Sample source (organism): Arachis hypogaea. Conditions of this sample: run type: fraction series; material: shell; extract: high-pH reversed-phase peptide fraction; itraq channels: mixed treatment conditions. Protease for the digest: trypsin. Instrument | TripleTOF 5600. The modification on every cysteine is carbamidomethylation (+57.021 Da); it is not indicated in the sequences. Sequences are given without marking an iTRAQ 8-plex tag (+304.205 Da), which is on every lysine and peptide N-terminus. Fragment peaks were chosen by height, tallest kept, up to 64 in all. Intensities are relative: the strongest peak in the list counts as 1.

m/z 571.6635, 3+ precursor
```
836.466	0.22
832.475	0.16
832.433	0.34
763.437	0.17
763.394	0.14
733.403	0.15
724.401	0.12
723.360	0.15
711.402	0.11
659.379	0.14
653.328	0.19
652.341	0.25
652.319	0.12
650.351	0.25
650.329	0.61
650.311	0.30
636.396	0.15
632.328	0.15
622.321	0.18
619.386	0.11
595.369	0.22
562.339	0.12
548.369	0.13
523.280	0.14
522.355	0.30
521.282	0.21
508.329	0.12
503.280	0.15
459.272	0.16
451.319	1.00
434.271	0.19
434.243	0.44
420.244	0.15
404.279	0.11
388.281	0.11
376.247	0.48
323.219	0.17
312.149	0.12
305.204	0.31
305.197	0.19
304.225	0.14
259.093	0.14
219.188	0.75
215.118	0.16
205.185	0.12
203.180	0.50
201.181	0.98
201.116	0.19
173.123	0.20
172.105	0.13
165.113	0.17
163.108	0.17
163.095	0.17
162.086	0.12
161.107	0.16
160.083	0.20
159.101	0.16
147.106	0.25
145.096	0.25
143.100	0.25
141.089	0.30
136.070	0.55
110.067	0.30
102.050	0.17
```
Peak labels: 451.319 -> y1, 503.280 -> b2-H2O, 521.282 -> b2, 522.355 -> y2, 636.396 -> y3, 650.329 -> b3, 733.403 -> y4-NH3, 832.433 -> b5-H2O
Best candidate: ESEISLNNAK
Confidence: 99%
PTMs: only the fixed ones; Chemical formula: C59[13C]14H125N19[15N]2O25; Share of listed intensity explained: 19%; Backbone bonds with an ion: 5 of 9; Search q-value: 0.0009; Organism: Arachis hypogaea; Precursor neutral mass: 1711.969 Da; Order taken from the database: E1-S2, I4-N7